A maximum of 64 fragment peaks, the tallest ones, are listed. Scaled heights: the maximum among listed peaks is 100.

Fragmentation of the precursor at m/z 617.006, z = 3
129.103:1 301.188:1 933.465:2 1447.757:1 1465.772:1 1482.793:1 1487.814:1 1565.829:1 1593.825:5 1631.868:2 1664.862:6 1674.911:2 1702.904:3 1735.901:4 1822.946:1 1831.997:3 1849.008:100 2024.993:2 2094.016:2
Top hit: RLPSRPPLPGSGGSQSGAK (weak)
Measured neutral mass: 1847.996 Da
Fragment ions: parent at 1849.008, b(18) at 1702.904, y(18)-H2O at 1674.911, b(17) at 1631.868, b(15) at 1487.814, y(16) at 1482.793, y(1)-H2O at 129.103

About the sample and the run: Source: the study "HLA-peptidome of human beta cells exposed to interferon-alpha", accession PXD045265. This one is from Homo sapiens. Sample conditions: strain: ECN90 beta-cell line; material: pancreatic beta cells; treatment: interferon-alpha; fraction: odd HPLC fractions pool. Undigested sample; no protease applied. Note that the instrument was Q Exactive HF.